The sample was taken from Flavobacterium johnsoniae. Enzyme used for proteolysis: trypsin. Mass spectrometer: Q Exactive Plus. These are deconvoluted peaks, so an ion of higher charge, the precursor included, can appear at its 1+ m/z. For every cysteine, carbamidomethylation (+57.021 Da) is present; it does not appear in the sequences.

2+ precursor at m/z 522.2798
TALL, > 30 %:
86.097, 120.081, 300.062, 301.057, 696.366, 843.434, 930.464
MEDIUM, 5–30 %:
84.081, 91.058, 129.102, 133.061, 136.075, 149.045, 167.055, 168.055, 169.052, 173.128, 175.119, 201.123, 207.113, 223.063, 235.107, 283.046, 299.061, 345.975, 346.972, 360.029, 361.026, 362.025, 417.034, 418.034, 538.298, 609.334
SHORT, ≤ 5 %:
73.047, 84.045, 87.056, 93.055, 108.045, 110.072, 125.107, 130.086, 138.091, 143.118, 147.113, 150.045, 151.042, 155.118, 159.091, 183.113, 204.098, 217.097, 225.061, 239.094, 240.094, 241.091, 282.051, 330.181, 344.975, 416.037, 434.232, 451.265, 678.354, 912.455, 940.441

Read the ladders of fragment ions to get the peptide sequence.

The neutral mass is 1042.545 Da for the 2+ precursor at m/z 522.2798.

y series read C-terminus first; origin at water plus a proton (19.018):
y1 175.119: +156.101 = R
y3 451.265: +276.146 = perhaps L/I + Y (order unknown)
y4 538.298: +87.033 = S
y5 609.334: +71.036 = A
y6 696.366: +87.032 = S
y7 843.434: +147.068 = F
y8 930.464: +87.030 = S
Beyond the last y ion, up to the whole peptide (MH+): 113.09 = L/I

That gives LSFSAS(276.146 Da)R; these steps do not settle the rest. Each L may be isoleucine.

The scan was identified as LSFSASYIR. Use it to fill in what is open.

YI weighs 276.147, for the gap of 276.146.
Calculated mass 1042.545 Da; observed 1042.545 Da.

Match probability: 99%
Peaks accounted for:
86.097: imm L/I
120.081: imm F
696.366: y6
843.434: y7
930.464: y8
609.334: y5
173.128: a2
538.298: y4
201.123: b2
207.113: int SF-28
235.107: int SF
175.119: y1
136.075: imm Y
912.455: y8-18
330.181: b3-18
678.354: y6-18
451.265: y3
183.113: b2-18
217.097: int SF-18